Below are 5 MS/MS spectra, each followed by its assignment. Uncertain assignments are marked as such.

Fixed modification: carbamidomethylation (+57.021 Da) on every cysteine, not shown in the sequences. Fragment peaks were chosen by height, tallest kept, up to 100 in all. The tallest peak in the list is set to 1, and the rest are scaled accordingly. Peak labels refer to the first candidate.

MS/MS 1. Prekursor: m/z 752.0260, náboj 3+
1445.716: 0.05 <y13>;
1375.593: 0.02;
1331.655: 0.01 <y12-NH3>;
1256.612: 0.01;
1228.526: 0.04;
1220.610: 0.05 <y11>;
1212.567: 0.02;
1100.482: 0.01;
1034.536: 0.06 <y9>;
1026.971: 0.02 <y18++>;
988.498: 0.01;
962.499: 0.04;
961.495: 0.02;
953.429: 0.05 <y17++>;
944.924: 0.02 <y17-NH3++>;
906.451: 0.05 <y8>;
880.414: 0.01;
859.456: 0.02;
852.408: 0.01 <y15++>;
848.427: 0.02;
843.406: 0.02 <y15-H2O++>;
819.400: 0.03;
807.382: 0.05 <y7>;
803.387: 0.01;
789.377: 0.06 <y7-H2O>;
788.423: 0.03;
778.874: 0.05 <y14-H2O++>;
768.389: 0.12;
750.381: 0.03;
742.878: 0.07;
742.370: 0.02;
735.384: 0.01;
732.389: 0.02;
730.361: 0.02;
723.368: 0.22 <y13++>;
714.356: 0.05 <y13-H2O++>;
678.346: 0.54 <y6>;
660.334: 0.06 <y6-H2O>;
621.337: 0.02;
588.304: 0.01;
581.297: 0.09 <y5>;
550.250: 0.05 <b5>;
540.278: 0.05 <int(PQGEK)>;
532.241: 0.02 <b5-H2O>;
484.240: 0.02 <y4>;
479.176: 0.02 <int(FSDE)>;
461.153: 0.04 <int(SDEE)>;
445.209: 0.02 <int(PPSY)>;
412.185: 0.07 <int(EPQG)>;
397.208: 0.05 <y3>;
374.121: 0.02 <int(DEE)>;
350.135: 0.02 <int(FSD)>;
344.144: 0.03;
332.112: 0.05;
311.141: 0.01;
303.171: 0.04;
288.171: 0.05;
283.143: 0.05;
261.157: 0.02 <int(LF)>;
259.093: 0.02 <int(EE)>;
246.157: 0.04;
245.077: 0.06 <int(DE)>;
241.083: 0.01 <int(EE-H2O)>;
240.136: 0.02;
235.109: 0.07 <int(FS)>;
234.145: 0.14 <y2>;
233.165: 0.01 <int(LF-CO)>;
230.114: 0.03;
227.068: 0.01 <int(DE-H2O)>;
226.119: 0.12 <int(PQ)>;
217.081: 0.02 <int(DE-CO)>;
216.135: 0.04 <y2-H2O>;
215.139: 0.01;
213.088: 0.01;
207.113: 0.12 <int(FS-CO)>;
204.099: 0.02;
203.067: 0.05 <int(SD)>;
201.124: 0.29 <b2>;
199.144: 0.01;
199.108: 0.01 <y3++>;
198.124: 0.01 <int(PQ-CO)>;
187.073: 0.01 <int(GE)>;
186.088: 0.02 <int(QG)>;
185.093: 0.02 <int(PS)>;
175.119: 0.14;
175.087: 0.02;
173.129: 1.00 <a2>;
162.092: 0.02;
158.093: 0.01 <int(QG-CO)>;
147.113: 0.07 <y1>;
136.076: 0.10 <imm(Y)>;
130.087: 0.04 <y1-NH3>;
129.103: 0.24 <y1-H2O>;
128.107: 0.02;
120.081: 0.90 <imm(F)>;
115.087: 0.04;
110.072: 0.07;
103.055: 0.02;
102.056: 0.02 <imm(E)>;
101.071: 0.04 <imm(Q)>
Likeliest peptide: SLFSDEEPQGEKVEPPSYSK at M+1
Est. probability: 99%

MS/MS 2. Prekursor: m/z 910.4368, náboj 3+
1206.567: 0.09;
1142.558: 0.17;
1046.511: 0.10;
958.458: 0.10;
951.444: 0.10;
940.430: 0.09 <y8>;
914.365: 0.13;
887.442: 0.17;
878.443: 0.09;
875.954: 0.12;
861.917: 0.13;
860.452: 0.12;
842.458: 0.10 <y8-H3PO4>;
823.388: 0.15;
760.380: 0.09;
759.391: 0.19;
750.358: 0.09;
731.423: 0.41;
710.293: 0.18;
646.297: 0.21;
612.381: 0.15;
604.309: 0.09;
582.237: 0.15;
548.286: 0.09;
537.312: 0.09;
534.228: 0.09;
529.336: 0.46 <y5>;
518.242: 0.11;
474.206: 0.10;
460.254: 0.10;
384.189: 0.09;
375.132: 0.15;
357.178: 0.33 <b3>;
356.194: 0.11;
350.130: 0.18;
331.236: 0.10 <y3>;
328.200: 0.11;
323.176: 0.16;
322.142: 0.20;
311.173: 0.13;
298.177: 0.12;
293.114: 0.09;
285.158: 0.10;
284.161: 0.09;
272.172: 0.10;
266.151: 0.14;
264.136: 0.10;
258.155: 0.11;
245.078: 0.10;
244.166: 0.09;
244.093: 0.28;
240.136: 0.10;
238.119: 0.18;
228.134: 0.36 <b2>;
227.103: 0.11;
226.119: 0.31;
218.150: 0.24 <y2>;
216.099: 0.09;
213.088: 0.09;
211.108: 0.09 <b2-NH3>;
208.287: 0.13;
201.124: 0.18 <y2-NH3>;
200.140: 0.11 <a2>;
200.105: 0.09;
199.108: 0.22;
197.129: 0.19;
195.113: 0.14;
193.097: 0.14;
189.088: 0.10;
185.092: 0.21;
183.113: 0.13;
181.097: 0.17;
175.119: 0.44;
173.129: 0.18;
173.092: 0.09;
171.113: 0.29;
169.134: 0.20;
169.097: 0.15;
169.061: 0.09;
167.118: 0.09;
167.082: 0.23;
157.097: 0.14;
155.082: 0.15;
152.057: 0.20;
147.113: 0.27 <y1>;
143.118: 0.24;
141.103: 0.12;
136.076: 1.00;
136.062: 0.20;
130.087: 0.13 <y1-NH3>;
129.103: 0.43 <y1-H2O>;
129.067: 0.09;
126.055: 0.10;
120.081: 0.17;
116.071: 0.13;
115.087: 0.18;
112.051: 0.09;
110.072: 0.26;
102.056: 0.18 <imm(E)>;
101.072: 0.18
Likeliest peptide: INEMVADNATNGIISSSATET[Phospho]PTLAK at M+1
Est. probability: 70%
Also possible: INEMVADNATNGIISSSAT[Phospho]ETPTLAK at M+1 (5%); none of these (25%)
Positional isomers that this scan does not fully resolve.

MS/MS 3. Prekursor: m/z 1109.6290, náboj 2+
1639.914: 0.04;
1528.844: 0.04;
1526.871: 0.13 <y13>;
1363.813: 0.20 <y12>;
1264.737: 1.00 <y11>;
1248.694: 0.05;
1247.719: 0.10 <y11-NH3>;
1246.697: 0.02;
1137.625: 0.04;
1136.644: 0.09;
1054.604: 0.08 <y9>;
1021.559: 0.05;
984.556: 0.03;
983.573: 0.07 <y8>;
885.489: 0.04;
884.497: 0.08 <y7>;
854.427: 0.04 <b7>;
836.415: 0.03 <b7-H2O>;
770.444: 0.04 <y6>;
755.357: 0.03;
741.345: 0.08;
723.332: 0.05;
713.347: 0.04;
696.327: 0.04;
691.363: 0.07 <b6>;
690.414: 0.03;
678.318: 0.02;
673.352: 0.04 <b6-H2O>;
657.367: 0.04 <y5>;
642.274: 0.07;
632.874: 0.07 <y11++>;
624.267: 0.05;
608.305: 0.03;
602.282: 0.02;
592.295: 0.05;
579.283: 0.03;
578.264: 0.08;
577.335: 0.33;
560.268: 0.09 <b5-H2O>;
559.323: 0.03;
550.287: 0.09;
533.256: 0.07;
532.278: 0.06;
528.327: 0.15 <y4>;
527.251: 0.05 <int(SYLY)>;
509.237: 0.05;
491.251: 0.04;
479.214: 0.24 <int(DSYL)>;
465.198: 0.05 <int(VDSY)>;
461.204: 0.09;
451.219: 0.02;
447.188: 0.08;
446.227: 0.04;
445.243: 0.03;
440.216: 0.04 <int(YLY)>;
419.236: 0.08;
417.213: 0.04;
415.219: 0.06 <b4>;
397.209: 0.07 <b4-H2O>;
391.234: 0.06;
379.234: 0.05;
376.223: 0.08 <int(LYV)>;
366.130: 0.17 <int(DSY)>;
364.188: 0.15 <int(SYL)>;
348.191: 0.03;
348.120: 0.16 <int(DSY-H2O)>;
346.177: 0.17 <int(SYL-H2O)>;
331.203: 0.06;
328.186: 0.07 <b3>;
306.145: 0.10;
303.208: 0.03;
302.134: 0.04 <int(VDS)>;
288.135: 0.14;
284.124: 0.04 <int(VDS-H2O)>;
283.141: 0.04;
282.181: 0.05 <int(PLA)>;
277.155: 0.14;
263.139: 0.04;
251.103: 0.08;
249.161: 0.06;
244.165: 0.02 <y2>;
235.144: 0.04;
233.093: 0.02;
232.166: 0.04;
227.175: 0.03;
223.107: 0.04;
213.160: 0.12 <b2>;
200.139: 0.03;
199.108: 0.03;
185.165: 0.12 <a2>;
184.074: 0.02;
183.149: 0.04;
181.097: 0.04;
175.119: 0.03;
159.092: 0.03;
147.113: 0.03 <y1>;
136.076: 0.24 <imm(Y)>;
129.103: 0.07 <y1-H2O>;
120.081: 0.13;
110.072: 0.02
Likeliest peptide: IVDSYLYVPLAVNIEQRPK at M+1
Est. probability: 99%

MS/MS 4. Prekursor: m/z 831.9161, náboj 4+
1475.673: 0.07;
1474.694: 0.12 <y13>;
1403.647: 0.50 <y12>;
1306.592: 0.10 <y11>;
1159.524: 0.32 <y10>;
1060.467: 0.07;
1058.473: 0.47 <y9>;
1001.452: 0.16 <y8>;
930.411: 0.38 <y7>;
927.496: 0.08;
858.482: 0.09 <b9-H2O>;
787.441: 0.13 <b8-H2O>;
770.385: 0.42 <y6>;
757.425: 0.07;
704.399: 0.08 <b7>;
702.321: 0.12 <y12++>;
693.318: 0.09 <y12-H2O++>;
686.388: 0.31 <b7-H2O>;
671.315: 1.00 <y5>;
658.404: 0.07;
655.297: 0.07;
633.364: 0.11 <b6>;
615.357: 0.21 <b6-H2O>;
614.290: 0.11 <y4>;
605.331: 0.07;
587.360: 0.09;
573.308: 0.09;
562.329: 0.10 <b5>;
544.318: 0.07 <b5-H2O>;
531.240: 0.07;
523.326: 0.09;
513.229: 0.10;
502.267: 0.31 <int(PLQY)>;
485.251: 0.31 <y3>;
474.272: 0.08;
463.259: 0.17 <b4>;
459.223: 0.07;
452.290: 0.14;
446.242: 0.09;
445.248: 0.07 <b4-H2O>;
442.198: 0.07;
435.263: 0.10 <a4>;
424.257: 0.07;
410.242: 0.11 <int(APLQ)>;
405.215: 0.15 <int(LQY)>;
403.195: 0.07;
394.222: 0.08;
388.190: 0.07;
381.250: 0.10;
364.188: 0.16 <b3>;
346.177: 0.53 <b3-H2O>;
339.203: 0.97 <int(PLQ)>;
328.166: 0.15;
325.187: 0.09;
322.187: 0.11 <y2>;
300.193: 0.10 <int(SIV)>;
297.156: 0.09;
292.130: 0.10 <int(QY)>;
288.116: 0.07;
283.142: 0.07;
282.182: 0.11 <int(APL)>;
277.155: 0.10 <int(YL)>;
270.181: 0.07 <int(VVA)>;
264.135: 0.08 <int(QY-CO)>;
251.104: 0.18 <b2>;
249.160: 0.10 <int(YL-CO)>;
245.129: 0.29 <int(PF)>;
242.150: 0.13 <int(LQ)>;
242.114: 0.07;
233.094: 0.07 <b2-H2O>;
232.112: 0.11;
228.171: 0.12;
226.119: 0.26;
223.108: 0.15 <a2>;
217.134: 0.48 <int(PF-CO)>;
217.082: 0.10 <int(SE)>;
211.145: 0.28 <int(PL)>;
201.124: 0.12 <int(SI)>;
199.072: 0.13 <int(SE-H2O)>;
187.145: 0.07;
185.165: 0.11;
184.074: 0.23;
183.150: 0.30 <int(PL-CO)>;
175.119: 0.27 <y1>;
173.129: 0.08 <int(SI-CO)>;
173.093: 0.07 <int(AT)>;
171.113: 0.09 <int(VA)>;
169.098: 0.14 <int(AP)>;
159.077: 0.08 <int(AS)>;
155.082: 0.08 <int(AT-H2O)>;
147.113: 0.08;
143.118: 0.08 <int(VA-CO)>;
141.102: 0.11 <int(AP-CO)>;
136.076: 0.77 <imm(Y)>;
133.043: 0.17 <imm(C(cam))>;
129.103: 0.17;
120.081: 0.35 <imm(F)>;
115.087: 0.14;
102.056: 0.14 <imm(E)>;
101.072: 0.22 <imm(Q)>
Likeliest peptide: YSIVVAATASEAAPLQYLAPFTGACVGEYFR at M+2
Est. probability: 90%
Also possible: YSIVVAATASEAAPLQ[Deamidated]YLAPFTGACVGEYFR at M+1 (5%)
Either deamidation, or the instrument picked a heavier isotope.

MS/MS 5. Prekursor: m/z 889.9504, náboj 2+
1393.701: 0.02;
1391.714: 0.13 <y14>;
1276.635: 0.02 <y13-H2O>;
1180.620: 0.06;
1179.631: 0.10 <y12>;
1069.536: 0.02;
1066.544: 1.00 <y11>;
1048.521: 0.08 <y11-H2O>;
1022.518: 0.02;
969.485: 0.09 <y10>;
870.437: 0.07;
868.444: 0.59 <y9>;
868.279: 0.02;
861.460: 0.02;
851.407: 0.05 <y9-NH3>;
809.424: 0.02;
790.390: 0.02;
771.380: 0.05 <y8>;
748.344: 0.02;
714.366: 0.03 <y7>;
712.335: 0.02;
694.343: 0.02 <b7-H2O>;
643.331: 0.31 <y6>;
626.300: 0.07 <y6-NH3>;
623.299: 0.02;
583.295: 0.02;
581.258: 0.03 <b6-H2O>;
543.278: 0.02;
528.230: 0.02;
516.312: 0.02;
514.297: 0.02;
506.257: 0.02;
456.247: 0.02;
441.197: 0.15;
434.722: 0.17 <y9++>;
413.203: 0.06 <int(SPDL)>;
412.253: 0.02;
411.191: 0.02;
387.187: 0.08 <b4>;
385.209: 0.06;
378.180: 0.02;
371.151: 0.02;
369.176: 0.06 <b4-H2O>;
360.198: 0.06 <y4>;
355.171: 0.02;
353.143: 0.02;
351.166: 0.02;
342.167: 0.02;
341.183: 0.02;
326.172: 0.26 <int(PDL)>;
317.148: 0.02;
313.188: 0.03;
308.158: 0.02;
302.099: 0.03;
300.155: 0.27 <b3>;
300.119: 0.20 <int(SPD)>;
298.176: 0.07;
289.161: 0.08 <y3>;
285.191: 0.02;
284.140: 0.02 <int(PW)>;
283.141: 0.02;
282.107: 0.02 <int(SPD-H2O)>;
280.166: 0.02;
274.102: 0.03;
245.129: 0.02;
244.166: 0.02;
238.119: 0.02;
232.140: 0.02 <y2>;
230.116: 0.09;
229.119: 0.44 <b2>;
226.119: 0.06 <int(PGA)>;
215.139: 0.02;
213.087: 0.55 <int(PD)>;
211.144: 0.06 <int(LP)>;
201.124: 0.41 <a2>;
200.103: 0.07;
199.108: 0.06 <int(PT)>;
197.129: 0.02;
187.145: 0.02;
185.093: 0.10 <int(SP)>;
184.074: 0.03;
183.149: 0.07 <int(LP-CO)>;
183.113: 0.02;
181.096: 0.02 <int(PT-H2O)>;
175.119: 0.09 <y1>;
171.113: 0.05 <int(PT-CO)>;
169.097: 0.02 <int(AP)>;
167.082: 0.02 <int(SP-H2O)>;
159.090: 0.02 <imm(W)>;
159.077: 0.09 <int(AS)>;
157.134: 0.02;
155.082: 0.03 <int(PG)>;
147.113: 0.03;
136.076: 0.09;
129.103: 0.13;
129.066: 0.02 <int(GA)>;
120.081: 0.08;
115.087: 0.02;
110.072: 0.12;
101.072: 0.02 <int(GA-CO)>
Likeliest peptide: DLASPDLPTPGAPWAGGR at M+1
Est. probability: 99%

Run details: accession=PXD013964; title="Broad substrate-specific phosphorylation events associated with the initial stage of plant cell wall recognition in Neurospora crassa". Species: Neurospora crassa. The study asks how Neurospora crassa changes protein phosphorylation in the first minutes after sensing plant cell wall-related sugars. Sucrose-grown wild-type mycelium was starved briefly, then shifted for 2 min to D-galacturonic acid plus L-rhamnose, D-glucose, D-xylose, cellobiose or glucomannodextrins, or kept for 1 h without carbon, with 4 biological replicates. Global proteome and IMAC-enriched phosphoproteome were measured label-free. Proteolysis was carried out with trypsin. MS/MS acquired on Q Exactive.